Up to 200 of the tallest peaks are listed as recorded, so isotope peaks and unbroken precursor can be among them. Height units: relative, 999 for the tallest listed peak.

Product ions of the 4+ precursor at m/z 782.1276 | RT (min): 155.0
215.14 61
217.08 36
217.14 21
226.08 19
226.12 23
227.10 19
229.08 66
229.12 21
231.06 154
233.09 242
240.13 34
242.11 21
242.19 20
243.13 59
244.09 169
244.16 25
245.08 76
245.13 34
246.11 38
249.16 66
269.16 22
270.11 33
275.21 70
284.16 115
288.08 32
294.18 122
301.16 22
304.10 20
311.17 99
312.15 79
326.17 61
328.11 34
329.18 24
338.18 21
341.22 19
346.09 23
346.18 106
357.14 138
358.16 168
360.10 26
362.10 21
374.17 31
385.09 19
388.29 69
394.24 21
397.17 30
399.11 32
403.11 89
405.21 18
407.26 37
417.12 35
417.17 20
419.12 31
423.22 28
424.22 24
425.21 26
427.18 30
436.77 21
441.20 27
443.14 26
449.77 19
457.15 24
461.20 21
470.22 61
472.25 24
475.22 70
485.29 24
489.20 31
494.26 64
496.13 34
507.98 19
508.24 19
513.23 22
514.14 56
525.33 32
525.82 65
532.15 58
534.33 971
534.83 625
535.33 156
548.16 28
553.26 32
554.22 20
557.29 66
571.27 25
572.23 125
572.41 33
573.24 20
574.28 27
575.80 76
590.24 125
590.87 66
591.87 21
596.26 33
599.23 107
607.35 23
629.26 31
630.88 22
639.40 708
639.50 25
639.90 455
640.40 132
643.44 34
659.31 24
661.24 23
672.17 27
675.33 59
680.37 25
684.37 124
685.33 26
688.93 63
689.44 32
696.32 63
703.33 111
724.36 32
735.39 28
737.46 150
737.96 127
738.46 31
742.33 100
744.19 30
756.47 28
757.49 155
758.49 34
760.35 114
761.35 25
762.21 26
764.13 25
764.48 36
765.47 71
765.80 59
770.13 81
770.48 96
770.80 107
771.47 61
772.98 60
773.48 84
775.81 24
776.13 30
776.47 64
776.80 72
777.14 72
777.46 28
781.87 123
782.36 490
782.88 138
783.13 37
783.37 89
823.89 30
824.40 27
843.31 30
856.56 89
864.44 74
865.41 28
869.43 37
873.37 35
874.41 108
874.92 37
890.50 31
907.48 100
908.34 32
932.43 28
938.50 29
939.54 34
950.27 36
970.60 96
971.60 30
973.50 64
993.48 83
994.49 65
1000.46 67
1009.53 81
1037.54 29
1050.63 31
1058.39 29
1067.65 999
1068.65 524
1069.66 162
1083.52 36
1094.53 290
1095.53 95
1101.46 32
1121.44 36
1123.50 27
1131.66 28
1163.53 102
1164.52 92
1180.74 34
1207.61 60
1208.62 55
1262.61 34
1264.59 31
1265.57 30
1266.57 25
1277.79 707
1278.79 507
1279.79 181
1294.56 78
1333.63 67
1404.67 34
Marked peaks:
ion	m/z
internal LE-CO	215.14
internal ED-CO	217.08
internal ML-CO	217.14
internal DL	229.12
internal DD	231.06
b2	233.09
internal LK	242.19
internal LE	243.13
internal ED	245.08
internal ML	245.13
y2	275.21
internal GDD	288.08
internal PVP	294.18
internal GMD	304.10
internal PNV	311.17
internal DPV	312.15
internal DDP	328.11
internal DDD	346.09
b3	346.18
internal LED	358.16
internal DDE	360.10
internal MDD	362.10
internal MLE	374.17
y3	388.29
internal GDDD	403.11
internal PVPL	407.26
internal DDEG	417.12
internal GMDD	419.12
internal PNVN	425.21
internal DDPV	427.18
internal DDDP	443.14
b4	475.22
internal MLED	489.20
y10-NH3 2+	525.82
y10 2+	534.33
y10 2+ 13C	534.83
y10 2+ 13C2	535.33
b5-H2O	572.23
y5	572.41
b5-H2O 13C	573.24
b5	590.24
y11 2+	590.87
y12-NH3 2+	630.88
y12 2+	639.40
y12 2+ 13C	639.90
y12 2+ 13C2	640.40
y6	643.44
a6	675.33
b6-H2O	685.33
y13 2+	688.93
b6	703.33
y14 2+	737.46
y14 2+ 13C	737.96
y14 2+ 13C2	738.46
b7-H2O	742.33
y7	757.49
y7 13C	758.49
b7	760.35
b7 13C	761.35
y8	856.56
b8-H2O	873.37
y18 2+	938.50
y9	970.60
y9 13C	971.60
y10-NH3	1050.63
y10	1067.65
y10 13C	1068.65
y10 13C2	1069.66
b10	1121.44
y11	1180.74
y12	1277.79
y12 13C	1278.79
y12 13C2	1279.79
Candidate: TMLEDLGMDDEGDDDPVPLPNVNAAILKK (99%)
Calculated monoisotopic mass: 3124.4944 Da
Precursor error: -4.2 ppm
Explained intensity: 60%
Bonds covered: 20 of 28
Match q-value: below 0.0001

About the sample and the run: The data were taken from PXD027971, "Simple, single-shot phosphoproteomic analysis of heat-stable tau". The study's record names Macaca mulatta and Rattus norvegicus. Heat-stable (boiled, high salt, beta-mercaptoethanol) brain lysate; DTT or TCEP reduction, iodoacetamide alkylation, trypsin digestion, C18 desalting; total or TiO2-enriched phosphopeptides; nanoAcquity C18 140 min gradient, Q Exactive Plus, top-20 DDA HCD. The sample: material: dorsolateral prefrontal cortex; time: 28.6 years of age; age group: aged; extract: heat-stable fraction, total lysate (unenriched). Proteins were proteolysed with trypsin.